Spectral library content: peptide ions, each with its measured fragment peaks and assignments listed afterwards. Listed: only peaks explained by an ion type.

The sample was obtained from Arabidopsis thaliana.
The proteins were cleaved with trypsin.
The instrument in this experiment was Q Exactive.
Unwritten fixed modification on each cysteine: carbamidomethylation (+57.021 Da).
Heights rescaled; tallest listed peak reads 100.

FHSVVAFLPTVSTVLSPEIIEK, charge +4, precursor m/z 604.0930
364.715 37% = y(6)(2+)
389.245 14% = y(3)
408.236 11% = y(7)(2+)
471.243 8% = b(4)
502.326 17% = y(4)
570.315 17% = b(5)
585.329 14% = internal PTVSTV
590.833 11% = b(11)-H2O(2+)
613.355 9% = y(5)-H2O
623.333 11% = b(6)-H2O
631.367 18% = y(5)
641.342 54% = b(6)
710.413 4% = y(6)-H2O
728.427 90% = y(6)
756.928 12% = y(14)(2+)
760.423 19% = a(7)
770.407 19% = b(7)-H2O
788.414 100% = b(7)
815.459 81% = y(7)
883.485 13% = b(8)-H2O
901.498 70% = b(8)
928.541 55% = y(8)
1027.615 17% = y(9)
1081.582 13% = b(10)-H2O
1128.656 15% = y(10)
1215.689 44% = y(11)
1314.759 17% = y(12)
Certainty: 0.99

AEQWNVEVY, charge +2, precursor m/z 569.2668
515.229 29% = b(4)
612.243 32% = b(5)-NH3
629.266 63% = b(5)
711.312 43% = b(6)-NH3
728.338 100% = b(6)
840.360 38% = b(7)-NH3
857.383 47% = b(7)
Certainty: 0.99